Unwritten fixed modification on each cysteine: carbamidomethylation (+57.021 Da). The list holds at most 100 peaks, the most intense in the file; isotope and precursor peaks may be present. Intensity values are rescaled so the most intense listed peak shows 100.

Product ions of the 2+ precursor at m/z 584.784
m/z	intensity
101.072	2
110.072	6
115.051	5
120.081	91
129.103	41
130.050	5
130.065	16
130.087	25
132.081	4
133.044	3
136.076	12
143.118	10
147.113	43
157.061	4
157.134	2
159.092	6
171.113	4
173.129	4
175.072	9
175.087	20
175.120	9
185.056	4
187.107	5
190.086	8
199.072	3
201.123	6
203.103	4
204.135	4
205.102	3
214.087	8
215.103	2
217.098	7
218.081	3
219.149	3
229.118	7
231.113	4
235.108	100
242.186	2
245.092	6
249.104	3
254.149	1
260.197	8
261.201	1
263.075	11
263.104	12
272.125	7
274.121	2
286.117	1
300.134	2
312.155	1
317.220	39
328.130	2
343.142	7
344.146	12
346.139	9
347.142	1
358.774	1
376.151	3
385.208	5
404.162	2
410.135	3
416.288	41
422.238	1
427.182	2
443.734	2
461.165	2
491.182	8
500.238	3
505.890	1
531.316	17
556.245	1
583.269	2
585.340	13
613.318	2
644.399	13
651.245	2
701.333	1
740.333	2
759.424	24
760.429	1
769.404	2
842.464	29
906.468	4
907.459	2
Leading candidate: DFM[Oxidation]DLDVGLK (high, 99%)
PTMs: oxidation on M3
Chemical formula: C51H81N11O18S
Observed mass: 1167.553 Da
Stretches of unproven order: D1-F2
Peak identities: immonium F at 120.081, y1-H2O at 129.103, y1-NH3 at 130.087, GL-CO internal at 143.118, y1 at 147.113, GL internal at 171.113, DV-CO internal at 187.107, DL-CO internal at 201.123, DV internal at 215.103, DL internal at 229.118, a2 at 235.108, y2-H2O at 242.186, b2-H2O at 245.092, y2 at 260.197, y2 M+1 at 261.201, b2 at 263.104, DVG internal at 272.125, y3 at 317.220, DLD internal at 344.146, b3-CH4SO at 346.139, b3-CH4SO M+1 at 347.142, LDVG internal at 385.208, b3 at 410.135, y4 at 416.288, b4-CH4SO at 461.165, M[Oxidation]DLD internal at 491.182, y5 at 531.316, y6 at 644.399, y7 at 759.424, y7 M+1 at 760.429, y8-CH4SO at 842.464, y8 at 906.468

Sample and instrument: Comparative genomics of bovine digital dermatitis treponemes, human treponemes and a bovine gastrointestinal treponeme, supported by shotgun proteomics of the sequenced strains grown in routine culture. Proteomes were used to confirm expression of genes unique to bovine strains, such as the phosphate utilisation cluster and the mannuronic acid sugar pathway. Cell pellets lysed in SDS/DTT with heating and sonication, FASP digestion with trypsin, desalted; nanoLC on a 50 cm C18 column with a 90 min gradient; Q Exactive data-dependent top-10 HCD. Cleaved with trypsin. Instrument for these spectra: Q Exactive.